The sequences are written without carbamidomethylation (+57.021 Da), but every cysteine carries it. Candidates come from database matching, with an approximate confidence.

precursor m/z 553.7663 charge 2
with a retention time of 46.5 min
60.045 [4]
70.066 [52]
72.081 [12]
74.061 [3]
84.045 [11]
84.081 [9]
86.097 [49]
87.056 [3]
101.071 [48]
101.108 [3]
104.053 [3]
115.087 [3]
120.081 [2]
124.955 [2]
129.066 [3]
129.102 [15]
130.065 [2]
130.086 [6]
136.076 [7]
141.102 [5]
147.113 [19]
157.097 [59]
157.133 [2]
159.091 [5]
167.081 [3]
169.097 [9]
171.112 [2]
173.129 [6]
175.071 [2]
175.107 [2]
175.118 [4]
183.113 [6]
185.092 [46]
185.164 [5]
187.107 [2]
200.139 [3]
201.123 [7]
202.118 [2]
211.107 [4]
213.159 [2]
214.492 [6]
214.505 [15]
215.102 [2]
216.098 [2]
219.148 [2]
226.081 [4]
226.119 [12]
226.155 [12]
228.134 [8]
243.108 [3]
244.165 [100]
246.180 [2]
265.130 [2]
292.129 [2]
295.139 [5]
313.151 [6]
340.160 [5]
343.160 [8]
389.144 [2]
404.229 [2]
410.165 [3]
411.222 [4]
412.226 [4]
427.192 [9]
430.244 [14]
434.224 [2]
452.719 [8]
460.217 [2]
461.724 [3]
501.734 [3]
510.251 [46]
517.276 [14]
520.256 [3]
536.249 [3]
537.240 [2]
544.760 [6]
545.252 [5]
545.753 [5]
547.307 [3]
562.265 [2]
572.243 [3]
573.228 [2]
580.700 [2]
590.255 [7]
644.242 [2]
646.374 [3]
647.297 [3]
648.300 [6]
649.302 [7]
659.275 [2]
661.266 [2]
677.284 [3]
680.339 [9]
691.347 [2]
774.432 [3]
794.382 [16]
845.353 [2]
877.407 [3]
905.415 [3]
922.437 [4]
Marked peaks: 60.045 (a1) | 70.066 (imm P) | 84.045 (imm Q-17) | 84.081 (imm K-17) | 87.056 (imm N) | 101.071 (imm Q) | 101.108 (imm K) | 129.102 (y1-18) | 130.086 (y1-17) | 136.076 (imm Y) | 147.113 (y1) | 157.097 (a2) | 159.091 (imm W) | 167.081 (b2-18) | 185.092 (b2) | 226.119 (internal-PQ) | 226.155 (y2-18) | 243.108 (internal-QN) | 244.165 (y2) | 295.139 (b3-18) | 313.151 (b3) | 340.160 (internal-PQN) | 410.165 (b4-17) | 427.192 (b4) | 430.244 (y3) | 452.719 (y7-18^2) | 461.724 (y7^2) | 501.734 (y8-17^2) | 510.251 (y8^2) | 517.276 (y4) | 544.760 (precursor-18^2) | 545.252 (precursor-17^2) | 545.753 (precursor-17^2 iso1) | 562.265 (a5) | 572.243 (b5-18) | 573.228 (b5-17) | 590.255 (b5) | 659.275 (b6-18) | 677.284 (b6) | 680.339 (y5) | 794.382 (y6) | 845.353 (b7-18) | 905.415 (y7-17) | 922.437 (y7)
Likeliest peptide: SPQNYSWPK (confidence 0.99)
Modified residues: none; Precursor error: -1.1 ppm; Cleavages seen: 8 of 8; Observed mass: 1105.518 Da; Order not shown by the fragments: none

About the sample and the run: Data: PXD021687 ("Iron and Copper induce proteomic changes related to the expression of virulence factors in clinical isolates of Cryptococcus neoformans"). Sample from Cryptococcus neoformans VNI. Sample details: strain: clinical isolate 2807 (VNI); material: cytoplasmic protein extract of yeast cells; medium: minimal medium. Digestion protease: trypsin. Instrument: Q Exactive HF.